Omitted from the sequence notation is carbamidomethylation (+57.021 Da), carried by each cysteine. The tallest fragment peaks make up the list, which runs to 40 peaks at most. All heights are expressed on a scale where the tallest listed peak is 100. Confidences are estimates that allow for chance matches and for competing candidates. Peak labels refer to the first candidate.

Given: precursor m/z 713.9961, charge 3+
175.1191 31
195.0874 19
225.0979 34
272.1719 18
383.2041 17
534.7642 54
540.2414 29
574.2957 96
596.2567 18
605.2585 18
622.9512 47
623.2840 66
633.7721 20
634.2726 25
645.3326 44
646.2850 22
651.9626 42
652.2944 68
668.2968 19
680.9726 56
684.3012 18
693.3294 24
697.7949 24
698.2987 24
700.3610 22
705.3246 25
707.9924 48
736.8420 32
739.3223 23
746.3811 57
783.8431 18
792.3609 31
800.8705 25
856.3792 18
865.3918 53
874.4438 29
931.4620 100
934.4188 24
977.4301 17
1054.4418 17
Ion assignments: {"y1+": 175.1191, "y6+": 574.2957, "y7+": 645.3326, "y8+": 746.3811, "y9+": 874.4438, "y10+": 931.4620, "y11++": 534.7642, "y14++": 693.3294, "y15++": 736.8420, "y16++": 800.8705, "y17++": 865.3918, "y18+++": 622.9512, "y19++": 977.4301, "y19+++": 651.9626, "y20+++": 680.9726, "b5+": 540.2414, "b6+": 668.2968, "b11++": 605.2585, "b12++": 633.7721, "b13++": 697.7949, "b15++": 783.8431, "y16-NH3++": 792.3609, "y17-H2O++": 856.3792, "b10-H2O+": 1054.4418, "b11-H2O++": 596.2567, "b14-H2O++": 739.3223, "precursor-H2O+++": 707.9924, "internal-HG": 195.0874, "internal-SH": 225.0979, "y18+++ iso1": 623.2840, "b12++ iso1": 634.2726, "y19+++ iso1": 652.2944, "b13++ iso1": 698.2987}
Best candidate: VSSHEQSESTHGQTAPSTGGR - firm, 99%
Modifications: none | Elemental formula: C84H134N30O36 | Theoretical neutral mass: 2138.9577 Da | Error: +4.1 ppm | Matched intensity: 89% | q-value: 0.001 | Species: Homo sapiens | Precursor neutral mass: 2138.966 Da | Specificity: one end was not made by the enzyme

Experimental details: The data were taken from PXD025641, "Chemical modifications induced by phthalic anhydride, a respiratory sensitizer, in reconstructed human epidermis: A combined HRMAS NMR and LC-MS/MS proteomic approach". The origin of the sample is Homo sapiens. The study examines how the respiratory sensitizer phthalic anhydride chemically modifies proteins in a reconstructed human epidermis model. Epidermis samples topically exposed to 13C-labelled phthalic anhydride were analysed by shotgun proteomics to find haptenated residues, alongside a control sample. Experimental condition: material: reconstructed human epidermis. Protease: trypsin. Source instrument: Q Exactive HF.